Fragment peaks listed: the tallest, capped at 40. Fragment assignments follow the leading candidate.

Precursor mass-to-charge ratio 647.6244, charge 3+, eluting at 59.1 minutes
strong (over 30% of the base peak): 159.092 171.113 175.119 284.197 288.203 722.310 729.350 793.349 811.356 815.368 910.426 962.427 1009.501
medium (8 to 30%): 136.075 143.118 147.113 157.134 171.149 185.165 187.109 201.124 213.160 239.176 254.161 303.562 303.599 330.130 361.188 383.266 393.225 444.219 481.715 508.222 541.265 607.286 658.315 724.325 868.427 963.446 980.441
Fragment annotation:
| m/z | ion |
|---|---|
| 175.119 | y1 |
| 361.188 | y3 |
| 508.222 | y4 |
| 607.286 | y5 |
| 722.310 | y6 |
| 793.349 | y7 |
| 254.161 | b2 |
| 815.368 | b7 |
| 962.427 | b8 |
| 481.715 | b8(2+) |
| 444.219 | y4-CH4SO |
| 658.315 | y6-CH4SO |
| 729.350 | y7-CH4SO |
| 136.075 | Imm-Y |
| 159.092 | Imm-W |
Candidates, best first:
1. RPYPGEDFWADVM(ox)ADR: 99%
Modified residues: oxidation on M13
Theoretical neutral mass: 1939.8523 Da
Error: -0.5 ppm
Matched intensity: 41%
Bonds covered: 9 of 15
Source protein: NAD-dependent protein deacetylase (SIRT3, G5E521)
Position in protein: 194-209
Species: Bos taurus
Measured neutral mass: 1939.851 Da
Order taken from the database: R1-P2, Y3-D7, A14-D15
Probable second peptide in the scan: GLLVVSSEDFAR, 2+, precursor 646.84. Ions: b2 171.113, b3 284.197, b4 383.266, y3 393.225, y6 724.325, y7 811.356, y8 910.426, y9 1009.501

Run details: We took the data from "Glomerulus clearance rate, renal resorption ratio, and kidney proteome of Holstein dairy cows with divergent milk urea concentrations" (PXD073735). The sample comes from Bos taurus. The sample: strain: German Holstein; material: kidney cortex and medulla; medium: total mixed ration, 15% crude protein. Digestion enzyme: trypsin. The data come from Q Exactive HF.